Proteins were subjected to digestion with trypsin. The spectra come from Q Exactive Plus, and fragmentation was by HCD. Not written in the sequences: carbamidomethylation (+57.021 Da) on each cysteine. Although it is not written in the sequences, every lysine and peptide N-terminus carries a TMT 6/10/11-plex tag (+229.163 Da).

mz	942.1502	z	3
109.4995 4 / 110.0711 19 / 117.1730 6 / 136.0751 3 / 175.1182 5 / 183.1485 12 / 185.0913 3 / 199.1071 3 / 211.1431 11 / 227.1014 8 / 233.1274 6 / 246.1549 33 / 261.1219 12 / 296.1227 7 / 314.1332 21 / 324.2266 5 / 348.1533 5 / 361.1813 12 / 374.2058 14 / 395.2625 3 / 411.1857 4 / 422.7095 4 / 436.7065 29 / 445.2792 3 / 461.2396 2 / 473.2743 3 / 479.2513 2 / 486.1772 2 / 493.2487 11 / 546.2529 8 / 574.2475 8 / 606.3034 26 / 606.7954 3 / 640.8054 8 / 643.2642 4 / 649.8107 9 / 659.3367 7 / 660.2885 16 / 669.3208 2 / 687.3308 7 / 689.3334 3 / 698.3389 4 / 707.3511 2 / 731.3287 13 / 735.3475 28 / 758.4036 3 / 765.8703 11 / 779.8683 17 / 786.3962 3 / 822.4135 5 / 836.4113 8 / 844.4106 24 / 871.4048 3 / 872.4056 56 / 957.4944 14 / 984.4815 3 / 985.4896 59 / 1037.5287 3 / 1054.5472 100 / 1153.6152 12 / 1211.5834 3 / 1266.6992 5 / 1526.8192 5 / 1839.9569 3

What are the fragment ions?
[(175.12, "y1"), (246.15, "y2"), (361.18, "y3"), (660.29, "y6"), (731.33, "y7"), (844.41, "y8"), (422.71, "y8^2"), (957.49, "y9"), (479.25, "y9^2"), (1054.55, "y10"), (1153.62, "y11"), (1266.70, "y12"), (1526.82, "y14"), (606.30, "b3"), (735.35, "b4"), (872.41, "b5"), (436.71, "b5^2"), (985.49, "b6"), (493.25, "b6^2"), (1211.58, "b8"), (649.81, "b9^2"), (698.34, "b10^2"), (779.87, "b11^2"), (836.41, "b12^2"), (643.26, "y6-NH3"), (1037.53, "y10-NH3"), (640.81, "b9-H2O^2"), (689.33, "b10-H2O^2"), (707.35, "a4"), (183.15, "int(IP-CO)"), (185.09, "int(SP)"), (199.11, "int(PE-CO)"), (211.14, "int(IP)"), (227.10, "int(PE)"), (233.13, "int(PY-CO)"), (261.12, "int(PY)"), (296.12, "int(PES-H2O)"), (314.13, "int(PES)"), (324.23, "int(PII)"), (348.15, "int(SPY)"), (374.21, "int(PYL)"), (395.26, "int(PIIA)"), (411.19, "int(PESP)"), (461.24, "int(SPYL)"), (473.27, "int(PYLV)"), (486.18, "int(PSDDA)"), (574.25, "int(PESPY)"), (687.33, "int(PESPYL)"), (110.07, "imm(H)"), (136.08, "imm(Y)")]

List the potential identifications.
  FNDEHIPESPYLVPIIAPSDDAR (confidence 0.99)

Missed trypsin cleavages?
Zero.